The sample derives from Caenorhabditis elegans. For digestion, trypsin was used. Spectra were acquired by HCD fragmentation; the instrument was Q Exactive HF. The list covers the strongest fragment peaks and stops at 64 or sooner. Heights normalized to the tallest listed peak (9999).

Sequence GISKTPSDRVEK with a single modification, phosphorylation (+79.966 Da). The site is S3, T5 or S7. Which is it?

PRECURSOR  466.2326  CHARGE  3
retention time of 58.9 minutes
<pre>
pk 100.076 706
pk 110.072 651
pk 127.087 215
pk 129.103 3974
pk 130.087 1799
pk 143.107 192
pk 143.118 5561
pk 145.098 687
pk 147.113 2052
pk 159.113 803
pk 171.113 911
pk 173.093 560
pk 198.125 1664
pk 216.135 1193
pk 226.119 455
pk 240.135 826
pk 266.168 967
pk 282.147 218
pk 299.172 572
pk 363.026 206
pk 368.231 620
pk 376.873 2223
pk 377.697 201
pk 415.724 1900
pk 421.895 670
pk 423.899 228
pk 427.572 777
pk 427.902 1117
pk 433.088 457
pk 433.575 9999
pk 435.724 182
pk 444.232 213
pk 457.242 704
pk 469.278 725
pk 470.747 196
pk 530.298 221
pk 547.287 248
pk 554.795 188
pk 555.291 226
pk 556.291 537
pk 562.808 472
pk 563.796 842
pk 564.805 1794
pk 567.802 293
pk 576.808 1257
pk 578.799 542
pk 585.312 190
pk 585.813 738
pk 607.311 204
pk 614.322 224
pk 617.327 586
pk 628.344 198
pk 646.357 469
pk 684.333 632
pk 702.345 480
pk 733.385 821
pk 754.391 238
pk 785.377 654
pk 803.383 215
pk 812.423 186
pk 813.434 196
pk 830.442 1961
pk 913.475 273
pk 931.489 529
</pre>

The modification lies on S3, hence GIS[+79.9663]KTPSDRVEK. y9++ at 530.298 and y8 at 931.489: consistent with S3, not with T5. On the basis of y7++ at 415.724, y6 at 733.385 and y7 at 830.442, the site that fits is S3, not S7.

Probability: 0.98
Annotated peaks: 147.113 (y1 +K) | 266.168 (y4++ +RVE) | 646.357 (y5 +D) | 733.385 (y6 +S) | 830.442 (y7 +P) | 415.724 (y7++) | 931.489 (y8 +T) | 530.298 (y9++ +K) | 171.113 (b2 +GI) | 129.103 (y1-H2O) | 130.087 (y1-NH3) | 628.344 (y5-H2O) | 812.423 (y7-H2O) | 913.475 (y8-H2O) | 457.242 (y8-H2O++) | 564.805 (y10-H3PO4++) | 240.135 (b3-H3PO4) | 368.231 (b4-H3PO4) | 469.278 (b5-H3PO4) | 576.808 (b11-H3PO4++) | 143.118 (a2) | 433.575 (precursor-H3PO4+++) | 555.291 (int(PSDRV)) | 684.333 (int(PSDRVE))